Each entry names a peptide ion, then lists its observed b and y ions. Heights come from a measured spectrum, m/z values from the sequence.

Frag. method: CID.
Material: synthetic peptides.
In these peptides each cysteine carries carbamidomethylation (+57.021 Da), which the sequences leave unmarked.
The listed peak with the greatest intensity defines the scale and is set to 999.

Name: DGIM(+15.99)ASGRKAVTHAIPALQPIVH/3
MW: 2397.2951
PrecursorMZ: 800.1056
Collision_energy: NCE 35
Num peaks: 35
255.145 30 y2
433.175 10 b4
465.282 130 y4
591.244 10 b6
593.341 20 y5
598.351 40 y11 2+
602.311 30 b12 2+
648.875 50 y12 2+
670.841 140 b13 2+
698.409 20 y13 2+
706.425 330 y6
733.928 30 y14 2+
762.901 939 b15 2+
777.462 30 y7
846.946 40 b17 2+
874.515 999 y8
876.026 360 y16 2+
903.488 120 b18 2+
904.536 30 y17 2+
932.462 30 b9
948.052 10 y18 2+
967.517 629 b19 2+
983.571 30 y19 2+
987.599 170 y9
1003.499 20 b10
1016.044 30 b20 2+
1057.089 30 y20 2+
1058.636 120 y10
1072.586 310 b21 2+
1102.567 30 b11
1113.631 40 y21 2+
1122.120 699 b22 2+
1195.695 20 y11
1203.615 20 b12
1524.795 20 b15

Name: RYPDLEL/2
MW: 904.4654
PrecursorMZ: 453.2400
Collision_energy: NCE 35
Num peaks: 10
132.102 80 y1
261.145 60 y2
320.172 30 b2
323.171 50 b5 2+
374.229 40 y3
387.693 519 b6 2+
532.251 50 b4
586.308 20 y5
645.336 230 b5
774.378 999 b6

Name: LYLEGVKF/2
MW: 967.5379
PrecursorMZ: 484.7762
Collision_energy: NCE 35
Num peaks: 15
166.086 180 y1
277.155 470 b2
294.181 160 y2
346.703 30 y6 2+
390.239 70 b3
393.250 30 y3
402.237 150 b7 2+
428.234 20 y7 2+
450.271 130 y4
519.281 70 b4
579.314 160 y5
675.371 280 b6
692.398 999 y6
803.466 310 b7
855.461 40 y7

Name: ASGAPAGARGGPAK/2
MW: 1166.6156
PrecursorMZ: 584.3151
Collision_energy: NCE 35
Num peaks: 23
216.098 60 b3
287.135 90 b4
315.203 20 y3
357.206 10 y8 2+
384.188 10 b5
427.217 10 b11 2+
429.246 30 y5
441.251 999 y10 2+
455.225 20 b6
476.770 80 y11 2+
505.281 210 y12 2+
511.262 30 b13 2+
512.246 20 b7
548.797 150 y13 2+
656.384 40 y7
713.405 120 y8
739.385 30 b9
784.442 70 y9
796.406 10 b10
853.427 30 b11
881.495 789 y10
1009.554 10 y12
1021.517 100 b13

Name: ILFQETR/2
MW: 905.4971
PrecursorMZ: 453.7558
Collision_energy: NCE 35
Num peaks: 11
227.175 290 b2
276.167 80 y2
340.672 180 y5 2+
374.244 50 b3
397.214 20 y6 2+
405.209 70 y3
502.302 20 b4
533.268 140 y4
631.345 30 b5
680.336 999 y5
793.420 60 y6

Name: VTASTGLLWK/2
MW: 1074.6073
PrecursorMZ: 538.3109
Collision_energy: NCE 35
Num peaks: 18
201.123 270 b2
272.160 10 b3
333.192 140 y2
359.193 60 b4
438.253 40 y8 2+
446.276 90 y3
460.240 50 b5
488.777 70 y9 2+
517.262 20 b6
559.360 40 y4
616.382 290 y5
630.346 30 b7
717.429 200 y6
743.430 50 b8
804.461 310 y7
875.499 999 y8
929.509 60 b9
976.546 120 y9

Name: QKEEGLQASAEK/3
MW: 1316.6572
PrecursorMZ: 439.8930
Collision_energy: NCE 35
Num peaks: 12
147.113 10 y1
317.164 90 y6 2+
343.179 40 b6 2+
347.193 30 y3
373.706 10 y7 2+
407.209 90 b7 2+
434.225 999 y4
505.262 250 y5
586.283 30 b11 2+
595.307 60 y11 2+
633.320 160 y6
685.352 40 b6

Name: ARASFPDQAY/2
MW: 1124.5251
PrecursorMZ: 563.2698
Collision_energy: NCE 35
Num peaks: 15
182.081 80 y1
253.118 100 y2
381.177 20 y3
386.215 40 b4
437.214 140 b8 2+
472.733 999 b9 2+
496.204 10 y4
533.283 460 b5
593.257 360 y5
630.336 20 b6
740.325 30 y6
745.363 50 b7
873.421 210 b8
898.394 20 y8
944.458 240 b9